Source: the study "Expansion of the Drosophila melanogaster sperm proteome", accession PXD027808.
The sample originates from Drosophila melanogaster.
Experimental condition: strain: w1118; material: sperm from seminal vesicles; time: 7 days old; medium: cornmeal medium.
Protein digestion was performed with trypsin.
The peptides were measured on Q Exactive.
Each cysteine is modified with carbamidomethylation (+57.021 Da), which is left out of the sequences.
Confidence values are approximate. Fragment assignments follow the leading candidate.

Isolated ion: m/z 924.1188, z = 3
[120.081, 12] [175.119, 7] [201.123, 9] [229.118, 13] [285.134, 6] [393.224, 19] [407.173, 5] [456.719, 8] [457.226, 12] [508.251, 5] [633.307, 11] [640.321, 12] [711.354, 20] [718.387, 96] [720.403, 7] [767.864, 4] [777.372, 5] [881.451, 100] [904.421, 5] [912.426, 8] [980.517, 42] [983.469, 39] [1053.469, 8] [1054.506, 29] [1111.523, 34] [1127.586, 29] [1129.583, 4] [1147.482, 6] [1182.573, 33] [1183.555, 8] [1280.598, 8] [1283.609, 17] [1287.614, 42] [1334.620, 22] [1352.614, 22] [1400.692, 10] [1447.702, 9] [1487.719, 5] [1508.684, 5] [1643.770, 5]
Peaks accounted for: immonium F 120.081 | y1 175.119 | int(SL) 201.123 | int(LD) 229.118 | b2 285.134 | y3 393.224 | int(CFV) 407.173 | b10++ 456.719 | y4 508.251 | b15-H2O++ 633.307 | b6 640.321 | b7 711.354 | y6 718.387 | y7 881.451 | b10 912.426 | y8 980.517 | b11 983.469 | b12 1054.506 | b13 1111.523 | y9 1127.586 | b14 1182.573 | b15 1283.609 | y10 1287.614 | y11 1400.692 | y12 1487.719 | b18 1643.770
Candidate peptides:
1. HFAGNLASGGAAGATSLCFVYPLDFAR	confident, 99%
Formula: C125H184N34O36S; Mass error: +0.5 ppm; Matched intensity: 83%; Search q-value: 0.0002; Protein's organism: Drosophila melanogaster; Neutral mass: 2769.335 Da; Residues whose order the peaks leave open: H1-F2, A3-L6, S8-G10, P22-L23, F25-A26